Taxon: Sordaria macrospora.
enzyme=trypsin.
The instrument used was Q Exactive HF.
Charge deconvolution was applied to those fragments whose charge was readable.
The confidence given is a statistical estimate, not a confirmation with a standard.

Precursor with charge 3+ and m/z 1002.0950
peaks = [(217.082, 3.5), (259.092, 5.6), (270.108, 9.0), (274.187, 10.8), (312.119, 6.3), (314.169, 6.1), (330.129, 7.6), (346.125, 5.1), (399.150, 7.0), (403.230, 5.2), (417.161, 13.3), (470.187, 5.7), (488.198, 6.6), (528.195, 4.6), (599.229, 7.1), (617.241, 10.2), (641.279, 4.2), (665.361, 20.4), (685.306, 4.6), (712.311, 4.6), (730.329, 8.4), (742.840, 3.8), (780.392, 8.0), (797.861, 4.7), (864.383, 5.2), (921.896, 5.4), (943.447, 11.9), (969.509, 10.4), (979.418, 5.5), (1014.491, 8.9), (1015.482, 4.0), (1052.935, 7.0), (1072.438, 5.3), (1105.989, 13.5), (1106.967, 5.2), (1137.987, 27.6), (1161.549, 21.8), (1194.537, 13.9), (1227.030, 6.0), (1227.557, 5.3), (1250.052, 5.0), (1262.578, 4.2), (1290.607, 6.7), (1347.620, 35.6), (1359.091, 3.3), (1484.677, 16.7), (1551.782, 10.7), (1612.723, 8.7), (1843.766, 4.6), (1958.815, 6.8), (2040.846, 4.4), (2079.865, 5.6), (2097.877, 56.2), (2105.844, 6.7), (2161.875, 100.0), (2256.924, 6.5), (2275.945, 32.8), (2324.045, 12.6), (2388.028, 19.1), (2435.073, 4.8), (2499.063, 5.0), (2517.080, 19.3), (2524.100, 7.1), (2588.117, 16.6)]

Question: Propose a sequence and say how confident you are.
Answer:
1) ASEEAELLGM(ox)DDDQHGEFAYDYVEVR 0.99

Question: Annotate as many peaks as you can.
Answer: 2161.875 y18; 2097.877 y18-64; 1347.620 y11; 1137.987 y19^2+; 1161.549 y9; 665.361 y5; 2517.080 y21; 2388.028 y20; 1484.677 y12; 2588.117 y22; 1194.537 y20^2+; 1105.989 y19-64^2+; 417.161 b4; 2324.045 y20-64; 943.447 y7; 274.187 y2; 617.241 b6; 270.108 b3-18; 1014.491 y8; 1612.723 y13; 730.329 b7; 780.392 y6; 330.129 int. EEA; 599.229 b6-18; 399.150 b4-18; 1052.935 y17^2+; 1290.607 y10; 488.198 b5; 2256.924 y19-18; 312.119 int. EEA-18; 314.169 int. AEL; 470.187 b5-18; 259.092 int. EE; 979.418 y16^2+; 921.896 y15^2+; 1072.438 y18-18^2+; 403.230 y3; 864.383 y14^2+; 346.125 int. SEE; 1250.052 y21-18^2+; 2499.063 y21-18; 797.861 y13-18^2+; 712.311 b7-18; 2040.846 y17-64; 742.840 y12^2+; 217.082 int. SE; 1359.091 y23^2+